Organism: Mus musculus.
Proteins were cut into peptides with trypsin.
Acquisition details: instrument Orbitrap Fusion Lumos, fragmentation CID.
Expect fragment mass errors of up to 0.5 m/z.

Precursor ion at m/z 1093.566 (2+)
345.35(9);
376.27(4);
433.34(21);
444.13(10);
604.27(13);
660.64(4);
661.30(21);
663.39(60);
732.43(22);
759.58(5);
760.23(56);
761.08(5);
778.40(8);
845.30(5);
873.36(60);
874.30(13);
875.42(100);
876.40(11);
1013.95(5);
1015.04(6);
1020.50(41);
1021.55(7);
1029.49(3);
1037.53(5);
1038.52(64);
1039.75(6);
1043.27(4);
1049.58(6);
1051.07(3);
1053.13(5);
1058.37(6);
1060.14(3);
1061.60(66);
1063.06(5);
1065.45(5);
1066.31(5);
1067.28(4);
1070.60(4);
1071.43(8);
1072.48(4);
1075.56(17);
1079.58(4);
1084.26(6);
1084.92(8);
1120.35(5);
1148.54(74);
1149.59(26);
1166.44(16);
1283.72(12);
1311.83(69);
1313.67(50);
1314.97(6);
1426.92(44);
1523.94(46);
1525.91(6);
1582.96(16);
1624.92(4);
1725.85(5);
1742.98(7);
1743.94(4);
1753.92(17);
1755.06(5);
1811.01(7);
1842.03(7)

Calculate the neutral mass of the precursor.
Using (m/z − 1.00728) × 2, the mass is 2185.117 Da.

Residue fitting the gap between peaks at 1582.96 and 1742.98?
Observed difference: 160.02. Matching residue: cysteine (C) with carbamidomethylation. Residue mass: 160.03.

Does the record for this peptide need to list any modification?
Yes, list a TMT 6/10/11-plex tag on the N-terminus, carbamidomethylation on C3 and a TMT 6/10/11-plex tag on K15.

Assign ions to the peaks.
345.35 (b1) | 376.27 (y1) | 433.34 (y2) | 444.13 (b2) | 604.27 (b3) | 661.30 (b4) | 663.39 (y4) | 732.43 (a5) | 760.23 (b5) | 761.08 (b5 iso1) | 778.40 (y5) | 873.36 (b6) | 874.30 (b6 iso1) | 875.42 (y6) | 876.40 (y6 iso1) | 1020.50 (b7) | 1038.52 (y7) | 1148.54 (b8) | 1149.59 (b8 iso1) | 1166.44 (y8) | 1283.72 (a9) | 1311.83 (b9) | 1313.67 (y9) | 1426.92 (y10) | 1523.94 (b11) | 1525.91 (y11) | 1582.96 (y12) | 1624.92 (b12) | 1742.98 (y13) | 1743.94 (y13 iso1) | 1753.92 (b13) | 1755.06 (b13 iso1) | 1811.01 (b14) | 1842.03 (y14)

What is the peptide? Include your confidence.
(tmt)-DVC(cam)GVLFQYPDTEGK(tmt)
How sure: 0.99

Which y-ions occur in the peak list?
y1, y2, y4, y5, y6, y7, y8, y9, y10, y11, y12, y13 and y14.

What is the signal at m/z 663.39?
That peak, m/z 663.39, is y4: the last 4 residues (TEGK), charge 1+.

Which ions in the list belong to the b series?
b1, b2, b3, b4, b5, b6, b7, b8, b9, b11, b12, b13 and b14.